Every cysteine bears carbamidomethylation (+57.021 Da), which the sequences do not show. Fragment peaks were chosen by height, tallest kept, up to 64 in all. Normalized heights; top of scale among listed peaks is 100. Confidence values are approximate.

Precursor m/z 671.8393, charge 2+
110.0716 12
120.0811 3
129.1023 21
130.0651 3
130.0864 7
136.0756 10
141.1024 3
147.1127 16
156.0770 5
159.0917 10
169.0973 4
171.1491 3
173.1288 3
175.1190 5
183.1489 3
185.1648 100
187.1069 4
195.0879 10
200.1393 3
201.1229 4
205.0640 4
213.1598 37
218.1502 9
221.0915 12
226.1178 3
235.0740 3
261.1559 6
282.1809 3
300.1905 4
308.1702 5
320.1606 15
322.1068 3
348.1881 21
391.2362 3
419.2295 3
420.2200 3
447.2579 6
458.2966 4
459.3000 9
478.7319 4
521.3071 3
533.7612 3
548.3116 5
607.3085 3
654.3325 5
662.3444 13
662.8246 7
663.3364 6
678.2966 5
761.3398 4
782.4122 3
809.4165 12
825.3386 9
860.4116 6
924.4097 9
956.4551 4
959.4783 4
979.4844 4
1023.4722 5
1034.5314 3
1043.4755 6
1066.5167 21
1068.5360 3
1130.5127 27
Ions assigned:
mz,ion
120.08,imm F
129.10,y_1-18
130.09,y_1-17
147.11,y_1
169.10,internal VS-18
173.13,internal TV-28
185.16,a_2
187.11,internal VS
201.12,internal TV
213.16,b_2
235.07,internal SM[Oxidation]
261.16,y_2
282.18,b_3-18
300.19,b_3
322.11,internal SSM[Oxidation]
348.19,y_3
447.26,y_4
478.73,y_8(2+)
548.31,y_5
662.34,y_6
662.82,precursor-18(2+)
663.34,precursor-17(2+)
809.42,y_7
956.46,y_8
979.48,y_9-64
1043.48,y_9
1066.52,y_10-64
1130.51,y_10
Assignment: IVSSM[Oxidation]FNTVSNK
Probability: 99%
Not ruled out: none in contention
Calculated mass: 1341.6599 Da | Precursor error: +3.1 ppm | Share of listed intensity explained: 64% | Bond coverage: 10 of 11 | Residues the ladder does not order: I1-V2

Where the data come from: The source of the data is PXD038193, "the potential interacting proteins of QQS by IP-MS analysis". Taxon: Arabidopsis thaliana. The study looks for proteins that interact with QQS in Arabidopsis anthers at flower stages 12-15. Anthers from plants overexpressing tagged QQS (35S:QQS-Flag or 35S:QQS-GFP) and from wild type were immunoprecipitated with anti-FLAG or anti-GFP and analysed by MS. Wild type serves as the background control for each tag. Recorded for this sample: material: anthers; time: flower stage 12-15; genotype: QQS overexpression (35S:QQS-Flag); extract: anti-FLAG immunoprecipitation. Digestion: trypsin. Acquisition: HCD on LTQ.